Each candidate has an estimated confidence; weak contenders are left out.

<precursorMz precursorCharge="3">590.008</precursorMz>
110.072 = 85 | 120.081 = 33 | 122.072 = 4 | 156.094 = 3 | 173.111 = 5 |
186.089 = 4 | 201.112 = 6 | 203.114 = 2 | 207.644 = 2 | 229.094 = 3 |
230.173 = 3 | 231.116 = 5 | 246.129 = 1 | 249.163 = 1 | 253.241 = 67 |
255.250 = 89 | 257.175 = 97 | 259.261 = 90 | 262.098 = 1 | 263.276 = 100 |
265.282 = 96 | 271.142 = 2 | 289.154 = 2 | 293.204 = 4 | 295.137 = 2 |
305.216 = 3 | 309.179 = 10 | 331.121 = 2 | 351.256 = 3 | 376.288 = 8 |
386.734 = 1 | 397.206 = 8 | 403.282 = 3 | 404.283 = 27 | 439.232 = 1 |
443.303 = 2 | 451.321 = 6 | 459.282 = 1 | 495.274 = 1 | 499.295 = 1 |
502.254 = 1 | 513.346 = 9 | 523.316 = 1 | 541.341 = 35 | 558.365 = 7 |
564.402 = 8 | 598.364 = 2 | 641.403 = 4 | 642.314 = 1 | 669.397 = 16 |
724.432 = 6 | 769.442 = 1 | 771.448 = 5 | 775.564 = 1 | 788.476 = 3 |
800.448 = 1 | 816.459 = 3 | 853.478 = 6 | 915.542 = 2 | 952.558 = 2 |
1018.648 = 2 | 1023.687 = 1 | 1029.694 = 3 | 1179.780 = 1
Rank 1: [TMTpro]-VHQFVEC[Carbamidomethyl]LK[TMTpro]
Estimated probability: 0.99
Lower-ranked matches: n/a
Backbone bonds with an ion: 8 of 8
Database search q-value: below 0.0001
Precursor neutral mass: 1767.002 Da
Order taken from the database: none
Fragment matches: {"immonium H": 110.072, "immonium F": 120.081, "whole tag": 305.216, "a1": 376.288, "b1": 404.283, "y1": 451.321, "a2": 513.346, "b2": 541.341, "y2": 564.402, "a3": 641.403, "b3": 669.397, "y3": 724.432, "a4": 788.476, "b4": 816.459, "y4": 853.478, "b5": 915.542, "y5": 952.558}

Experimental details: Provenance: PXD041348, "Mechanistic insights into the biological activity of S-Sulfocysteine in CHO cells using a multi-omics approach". This one is from Cricetulus griseus. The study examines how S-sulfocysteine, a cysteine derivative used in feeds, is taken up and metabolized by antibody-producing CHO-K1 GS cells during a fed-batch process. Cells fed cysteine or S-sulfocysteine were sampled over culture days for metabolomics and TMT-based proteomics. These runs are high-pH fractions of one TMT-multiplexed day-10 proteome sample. Recorded for this sample: run type: fraction series; strain: CHO-K1 GS; material: cells; extract: tryptic peptides, high pH reversed-phase fraction; fraction: fraction 4. Digestion was done with trypsin. Instrument used: timsTOF Pro.